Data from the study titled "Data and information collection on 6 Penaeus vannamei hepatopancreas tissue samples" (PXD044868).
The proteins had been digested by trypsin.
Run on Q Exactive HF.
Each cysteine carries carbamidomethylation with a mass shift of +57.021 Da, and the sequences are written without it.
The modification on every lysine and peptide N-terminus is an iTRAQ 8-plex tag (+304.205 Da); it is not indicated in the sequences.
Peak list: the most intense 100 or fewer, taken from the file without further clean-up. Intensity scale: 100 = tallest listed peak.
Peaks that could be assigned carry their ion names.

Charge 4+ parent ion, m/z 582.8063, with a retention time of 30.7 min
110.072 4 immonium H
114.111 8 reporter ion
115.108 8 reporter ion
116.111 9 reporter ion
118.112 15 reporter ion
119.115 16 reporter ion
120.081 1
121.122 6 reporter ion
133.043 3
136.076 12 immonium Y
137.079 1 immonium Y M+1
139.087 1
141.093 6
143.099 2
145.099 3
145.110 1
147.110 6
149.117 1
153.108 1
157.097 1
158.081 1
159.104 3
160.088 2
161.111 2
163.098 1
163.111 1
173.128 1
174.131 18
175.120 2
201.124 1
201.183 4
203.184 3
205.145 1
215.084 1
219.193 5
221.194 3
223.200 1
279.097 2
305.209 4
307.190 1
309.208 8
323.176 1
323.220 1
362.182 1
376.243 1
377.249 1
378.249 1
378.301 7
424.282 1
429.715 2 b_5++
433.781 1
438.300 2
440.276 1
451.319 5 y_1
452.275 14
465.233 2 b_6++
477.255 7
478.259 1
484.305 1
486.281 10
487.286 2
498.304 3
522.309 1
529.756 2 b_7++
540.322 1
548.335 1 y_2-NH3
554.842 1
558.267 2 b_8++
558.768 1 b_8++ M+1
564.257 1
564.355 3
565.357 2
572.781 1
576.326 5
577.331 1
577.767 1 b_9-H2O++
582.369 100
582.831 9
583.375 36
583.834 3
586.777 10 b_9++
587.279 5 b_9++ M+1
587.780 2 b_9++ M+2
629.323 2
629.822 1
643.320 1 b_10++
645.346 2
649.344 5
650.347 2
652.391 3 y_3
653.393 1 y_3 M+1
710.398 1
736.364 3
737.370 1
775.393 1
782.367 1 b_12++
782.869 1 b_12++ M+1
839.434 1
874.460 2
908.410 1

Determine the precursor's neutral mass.
First m/z − 1.00728, then × 4: 2327.196 Da.

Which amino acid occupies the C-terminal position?
Residue: lysine (K).

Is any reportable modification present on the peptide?
No reportable modification.

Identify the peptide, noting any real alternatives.
GEHTEAEGGIYDISNK
Confidence in the match: 99%

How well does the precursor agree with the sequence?
Calc. m/z 582.8036, error +4.6 ppm.

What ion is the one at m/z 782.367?
That peak, m/z 782.367, is b_12++: the first 12 residues (GEHTEAEGGIYD), charge 2+.

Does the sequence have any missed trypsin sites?
Zero missed sites.

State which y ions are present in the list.
y1 and y3.